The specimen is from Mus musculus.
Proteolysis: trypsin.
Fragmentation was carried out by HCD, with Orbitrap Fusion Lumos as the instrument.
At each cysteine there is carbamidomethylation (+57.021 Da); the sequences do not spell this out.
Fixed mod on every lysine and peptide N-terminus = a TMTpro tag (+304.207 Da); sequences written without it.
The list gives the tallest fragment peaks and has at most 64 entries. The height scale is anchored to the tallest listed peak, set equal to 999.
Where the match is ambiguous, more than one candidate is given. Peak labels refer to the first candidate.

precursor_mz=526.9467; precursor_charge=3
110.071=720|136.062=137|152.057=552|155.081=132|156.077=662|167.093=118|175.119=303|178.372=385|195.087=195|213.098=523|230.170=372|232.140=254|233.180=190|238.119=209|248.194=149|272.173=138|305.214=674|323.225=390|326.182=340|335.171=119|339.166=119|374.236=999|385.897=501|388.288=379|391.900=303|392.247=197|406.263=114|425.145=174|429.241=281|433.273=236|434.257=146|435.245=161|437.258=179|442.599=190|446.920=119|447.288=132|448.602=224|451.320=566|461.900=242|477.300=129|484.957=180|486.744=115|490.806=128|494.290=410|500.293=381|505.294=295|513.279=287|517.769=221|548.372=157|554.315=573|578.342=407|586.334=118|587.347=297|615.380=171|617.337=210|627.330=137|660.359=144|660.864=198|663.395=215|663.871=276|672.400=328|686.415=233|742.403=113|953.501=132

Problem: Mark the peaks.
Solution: 110.071 = imm H; 156.077 = y1; 195.087 = y2-H2O; 213.098 = y2; 305.214 = cleaved tag; 326.182 = y3; 437.258 = y5++; 494.290 = parent-H3PO4+++; 554.315 = y7++; 578.342 = b5-H3PO4++; 627.330 = b5++; 663.395 = b7-H3PO4++

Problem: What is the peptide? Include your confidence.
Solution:
#1 S[Phospho]PHKDLGH 99%